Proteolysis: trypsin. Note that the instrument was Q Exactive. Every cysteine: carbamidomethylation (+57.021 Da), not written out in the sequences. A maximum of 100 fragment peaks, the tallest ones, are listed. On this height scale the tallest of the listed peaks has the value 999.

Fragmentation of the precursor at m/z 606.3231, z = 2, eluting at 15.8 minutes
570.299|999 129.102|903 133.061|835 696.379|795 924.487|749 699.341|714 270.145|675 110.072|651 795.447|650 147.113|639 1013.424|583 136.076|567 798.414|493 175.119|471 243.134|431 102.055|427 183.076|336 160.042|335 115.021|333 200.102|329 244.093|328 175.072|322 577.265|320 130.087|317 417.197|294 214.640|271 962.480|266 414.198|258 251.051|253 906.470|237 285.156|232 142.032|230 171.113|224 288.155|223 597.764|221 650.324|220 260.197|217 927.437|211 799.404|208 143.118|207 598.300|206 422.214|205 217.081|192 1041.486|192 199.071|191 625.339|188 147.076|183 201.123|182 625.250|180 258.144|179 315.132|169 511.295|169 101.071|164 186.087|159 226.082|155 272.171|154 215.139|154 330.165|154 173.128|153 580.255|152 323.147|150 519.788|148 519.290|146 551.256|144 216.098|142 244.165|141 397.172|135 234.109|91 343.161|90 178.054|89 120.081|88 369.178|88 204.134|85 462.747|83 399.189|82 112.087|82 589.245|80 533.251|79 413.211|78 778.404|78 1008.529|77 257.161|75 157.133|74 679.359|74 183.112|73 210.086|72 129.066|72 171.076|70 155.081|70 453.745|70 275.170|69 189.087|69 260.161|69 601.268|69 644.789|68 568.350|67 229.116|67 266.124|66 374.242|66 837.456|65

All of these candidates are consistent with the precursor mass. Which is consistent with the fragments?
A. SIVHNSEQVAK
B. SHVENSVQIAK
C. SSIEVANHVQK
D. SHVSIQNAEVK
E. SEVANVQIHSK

(C)
The counts of b and y ions that match are 2 for A, 1 for B, 13 for C, 1 for D and 2 for E.

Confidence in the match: 99%
Peak annotations: [(147.113, "y1"), (275.170, "y2"), (374.242, "y3"), (511.295, "y4"), (625.339, "y5"), (696.379, "y6"), (795.447, "y7"), (924.487, "y8"), (462.747, "y8++"), (519.290, "y9++"), (175.072, "b2"), (288.155, "b3"), (417.197, "b4"), (129.102, "y1-H2O"), (130.087, "y1-NH3"), (257.161, "y2-H2O"), (258.144, "y2-NH3"), (679.359, "y6-NH3"), (906.470, "y8-H2O"), (453.745, "y8-H2O++"), (270.145, "b3-H2O"), (399.189, "b4-H2O"), (147.076, "a2"), (260.161, "a3"), (285.156, "int(VAN)"), (323.147, "int(ANH)"), (330.165, "int(SIE)"), (414.198, "int(EVAN)"), (422.214, "int(VANH)"), (101.071, "imm. Q"), (102.055, "imm. E"), (110.072, "imm. H"), (519.788, "y9++ isotope")]